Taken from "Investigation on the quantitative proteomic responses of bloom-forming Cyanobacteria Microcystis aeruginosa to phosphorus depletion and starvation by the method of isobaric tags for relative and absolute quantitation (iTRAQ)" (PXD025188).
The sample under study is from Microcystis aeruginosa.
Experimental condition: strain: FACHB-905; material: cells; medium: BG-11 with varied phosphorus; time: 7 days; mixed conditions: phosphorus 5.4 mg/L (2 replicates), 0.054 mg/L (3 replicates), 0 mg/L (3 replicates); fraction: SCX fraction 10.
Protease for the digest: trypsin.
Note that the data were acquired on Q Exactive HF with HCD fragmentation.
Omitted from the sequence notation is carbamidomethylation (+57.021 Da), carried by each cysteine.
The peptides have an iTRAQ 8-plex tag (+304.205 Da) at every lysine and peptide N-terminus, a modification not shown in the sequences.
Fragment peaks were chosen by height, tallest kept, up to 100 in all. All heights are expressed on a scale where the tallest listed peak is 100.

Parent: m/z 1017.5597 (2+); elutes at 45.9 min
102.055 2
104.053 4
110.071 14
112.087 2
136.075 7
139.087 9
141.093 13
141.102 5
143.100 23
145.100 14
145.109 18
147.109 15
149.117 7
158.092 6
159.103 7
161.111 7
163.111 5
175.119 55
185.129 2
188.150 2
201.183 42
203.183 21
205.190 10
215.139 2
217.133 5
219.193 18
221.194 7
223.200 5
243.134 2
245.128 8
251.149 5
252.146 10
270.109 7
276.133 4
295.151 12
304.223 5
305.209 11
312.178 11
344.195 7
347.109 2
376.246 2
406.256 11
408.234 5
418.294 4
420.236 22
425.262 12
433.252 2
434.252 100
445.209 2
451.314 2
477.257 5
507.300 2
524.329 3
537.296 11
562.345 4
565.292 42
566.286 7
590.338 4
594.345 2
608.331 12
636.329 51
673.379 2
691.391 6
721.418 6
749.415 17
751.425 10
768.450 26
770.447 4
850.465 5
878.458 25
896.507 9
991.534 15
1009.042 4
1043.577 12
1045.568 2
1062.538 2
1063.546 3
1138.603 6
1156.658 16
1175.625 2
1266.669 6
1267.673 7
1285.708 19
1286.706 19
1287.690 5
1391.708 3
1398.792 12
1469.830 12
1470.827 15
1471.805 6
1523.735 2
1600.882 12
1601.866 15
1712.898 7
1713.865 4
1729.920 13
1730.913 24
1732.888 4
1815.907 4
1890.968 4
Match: EMAIELFQPFVIHR (99%)
PTMs: only the fixed ones
Molecular formula: C88[13C]7H148N23[15N]O23S
Mass error: -1.3 ppm
Cleavages seen: 12 of 13
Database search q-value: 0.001
Taxon: Microcystis aeruginosa
Precursor neutral mass: 2033.105 Da
Residues whose order the peaks leave open: P9-F10
Assigned peaks:
102.055,Imm-E
104.053,Imm-M
110.071,Imm-H
112.087,Imm-R-NH3
158.092,y1-NH3
175.119,y1
185.129,int AI
215.139,int IE-CO
217.133,int PF-CO
243.134,int IE
245.128,int PF
251.149,int IH
276.133,int FQ
295.151,y2-NH3
312.178,y2
344.195,int PFV
406.256,a1
408.234,y3-NH3
425.262,y3
434.252,b1
445.209,int MAIE
507.300,y4-NH3
524.329,y4
537.296,a2
565.292,b2
608.331,a3
636.329,b3
691.391,y11-NH3^2
721.418,a4
749.415,b4
751.425,y6-NH3
768.450,y6
850.465,a5
878.458,b5
896.507,y7
991.534,b6
1009.042,precursor-NH3^2
1043.577,y8
1138.603,b7
1156.658,y9
1266.669,b8
1267.673,b8 iso1
1285.708,y10
1286.706,y10 iso1
1398.792,y11
1469.830,y12
1470.827,y12 iso1
1600.882,y13